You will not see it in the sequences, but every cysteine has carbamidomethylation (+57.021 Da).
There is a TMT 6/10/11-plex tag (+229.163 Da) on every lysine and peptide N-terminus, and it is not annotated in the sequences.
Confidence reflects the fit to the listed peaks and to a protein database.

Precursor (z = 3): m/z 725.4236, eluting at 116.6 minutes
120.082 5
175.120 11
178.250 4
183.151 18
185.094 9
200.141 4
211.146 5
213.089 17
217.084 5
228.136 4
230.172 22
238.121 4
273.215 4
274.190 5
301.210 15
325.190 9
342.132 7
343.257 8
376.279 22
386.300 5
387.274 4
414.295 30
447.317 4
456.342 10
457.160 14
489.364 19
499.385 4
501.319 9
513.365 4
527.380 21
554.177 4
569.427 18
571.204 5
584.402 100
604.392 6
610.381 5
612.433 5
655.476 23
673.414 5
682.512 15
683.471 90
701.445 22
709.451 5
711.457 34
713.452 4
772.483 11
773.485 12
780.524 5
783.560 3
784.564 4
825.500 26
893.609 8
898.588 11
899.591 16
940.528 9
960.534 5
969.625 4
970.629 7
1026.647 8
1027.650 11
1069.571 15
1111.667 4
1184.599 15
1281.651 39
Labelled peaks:
175.120,y1
274.190,y2
387.274,y3
501.319,y4
711.457,y6
825.500,y7
940.528,y8
1069.571,y9
1184.599,y10
1281.651,y11
301.210,b1
414.295,b2
527.380,b3
584.402,b4
683.471,b5
780.524,b6
893.609,b7
273.215,a1
386.300,a2
499.385,a3
655.476,a5
183.151,internal PI-CO
185.094,internal PD-CO
200.141,internal IN-CO
211.146,internal PI
213.089,internal PD
228.136,internal IN
325.190,internal NPI
342.132,internal PDE
457.160,internal PDEN[+0.9840]
571.204,internal PDEN[+0.9840]N
230.172,cleaved tag
Rank 1: ALIGVPIPDEN[+0.9840]NPINIVR (very strong)
PTMs: deamidation on N11
Chemical formula: C95[13C]4H165N24[15N]O29
Precursor error: +8.3 ppm
Share of listed intensity explained: 68%
Bonds covered: 16 of 17
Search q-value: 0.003
Protein: Hydrogen:quinone oxidoreductase (Dhaf_2742, B8FWF6)
Taxon: Desulfitobacterium hafniense
Stretches of unproven order: P13-I14

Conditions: The material is from Desulfitobacterium hafniense DCB-2. Recorded for this sample: strain: DCB-2; material: cells; extract: OFF-Gel peptide fraction; fraction: 01. The proteins were cleaved with trypsin. The instrument was Orbitrap Fusion Lumos, and the fragmentation method was HCD.